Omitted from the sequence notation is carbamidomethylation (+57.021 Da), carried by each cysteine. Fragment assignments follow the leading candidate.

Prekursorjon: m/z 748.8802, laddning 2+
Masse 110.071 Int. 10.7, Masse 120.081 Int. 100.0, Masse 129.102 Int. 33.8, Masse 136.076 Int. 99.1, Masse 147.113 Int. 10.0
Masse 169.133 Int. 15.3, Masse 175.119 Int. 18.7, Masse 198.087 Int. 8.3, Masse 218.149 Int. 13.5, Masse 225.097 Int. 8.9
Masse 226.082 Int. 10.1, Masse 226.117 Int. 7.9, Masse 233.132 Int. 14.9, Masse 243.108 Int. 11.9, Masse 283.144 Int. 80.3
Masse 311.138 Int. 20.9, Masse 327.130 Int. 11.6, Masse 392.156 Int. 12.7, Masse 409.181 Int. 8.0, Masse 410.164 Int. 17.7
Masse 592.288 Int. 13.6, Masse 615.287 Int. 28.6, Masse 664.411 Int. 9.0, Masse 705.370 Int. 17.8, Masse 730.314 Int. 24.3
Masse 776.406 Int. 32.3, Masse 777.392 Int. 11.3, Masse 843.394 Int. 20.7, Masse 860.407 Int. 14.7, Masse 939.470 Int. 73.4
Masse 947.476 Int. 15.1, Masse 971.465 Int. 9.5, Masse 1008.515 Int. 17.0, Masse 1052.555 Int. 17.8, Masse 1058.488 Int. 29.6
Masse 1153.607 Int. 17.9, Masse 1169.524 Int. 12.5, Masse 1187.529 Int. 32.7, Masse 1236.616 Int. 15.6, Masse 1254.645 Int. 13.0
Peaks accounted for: 175.119 [y1 +R]; 592.288 [y5]; 705.370 [y6 +L]; 776.406 [y7 +A]; 939.470 [y8 +Y]; 1052.555 [y9 +I]; 1153.607 [y10 +T]; 1254.645 [y11 +T]; 243.108 [b2 +QN]; 225.097 [b2-H2O]; 226.082 [b2-NH3]; 327.130 [b3-NH3]; 136.076 [Imm-Y]
Possible sequences: {"QNTTIYALSVCAR": "99%"}
Modified residues: only the fixed ones; Elemental formula: C63H105N19O21S; Theoretical neutral mass: 1495.7453 Da; Intensity explained: 37%; Bonds covered: 8 of 12; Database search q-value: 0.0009; Protein's organism: Mytilus edulis; Residues whose order the peaks leave open: Q1-N2, S9-A12
Probable second peptide in the scan: FYESQIDYYNR (2+, m/z 749.34): 311.138 [b2]; 615.287 [y4]; 730.314 [y5]; 843.394 [y6]; 1058.488 [y8]; 1187.529 [y9]

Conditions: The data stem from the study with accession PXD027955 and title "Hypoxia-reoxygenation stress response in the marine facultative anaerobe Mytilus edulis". Sample species: Mytilus edulis. Experimental condition: material: digestive gland mitochondria; extract: phosphoprotein enrichment; treatment: hypoxia-reoxygenation (10 min anoxia, 15 min reoxygenation). Proteins were digested with trypsin. Note that the instrument was Q Exactive.